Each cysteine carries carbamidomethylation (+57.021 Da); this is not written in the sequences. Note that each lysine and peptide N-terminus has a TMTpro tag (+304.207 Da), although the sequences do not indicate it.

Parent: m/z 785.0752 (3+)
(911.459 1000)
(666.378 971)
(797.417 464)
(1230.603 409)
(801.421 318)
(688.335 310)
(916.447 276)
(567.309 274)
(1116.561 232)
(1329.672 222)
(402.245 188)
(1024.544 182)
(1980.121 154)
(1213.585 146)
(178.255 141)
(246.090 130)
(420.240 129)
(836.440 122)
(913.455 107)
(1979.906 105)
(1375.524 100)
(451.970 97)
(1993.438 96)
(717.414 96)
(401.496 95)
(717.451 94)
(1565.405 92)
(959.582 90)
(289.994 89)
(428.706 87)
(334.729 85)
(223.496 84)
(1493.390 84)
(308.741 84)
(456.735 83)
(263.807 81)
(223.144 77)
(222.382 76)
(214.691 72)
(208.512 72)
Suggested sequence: DFVMNLVNSLDIGNDNIR
Posterior probability: 0.99
Mods: only the fixed ones
Formula: C95[13C]7H166N26[15N]2O33S
Intensity explained: 69%
Backbone bonds with an ion: 12 of 17
Organism: Homo sapiens
Observed mass: 2352.204 Da
Residues whose order the peaks leave open: S9-L10, G13-D15, N16-R18
Ions assigned: 911.459 (b5); 666.378 (b3); 797.417 (b4); 1230.603 (y11); 801.421 (y7); 688.335 (y6); 916.447 (y8); 567.309 (b2); 1116.561 (y10); 1329.672 (y12); 402.245 (y3); 1024.544 (b6); 1213.585 (y11-NH3); 246.090 (internal-MN); 420.240 (b1)

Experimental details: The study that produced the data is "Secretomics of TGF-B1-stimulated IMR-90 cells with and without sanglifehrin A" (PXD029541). The sample originates from Homo sapiens. Conditioned medium (secretome) of IMR-90 fibroblasts; trypsin digestion, TMT labelling, pooling and fractionation; LC-MS/MS on an Orbitrap Fusion Lumos. Conditions of this sample: strain: IMR-90; material: lung fibroblast culture supernatant (secretome); method: TMT multiplexed, Orbitrap Fusion Lumos; extract: tryptic peptides. The digest was prepared with trypsin.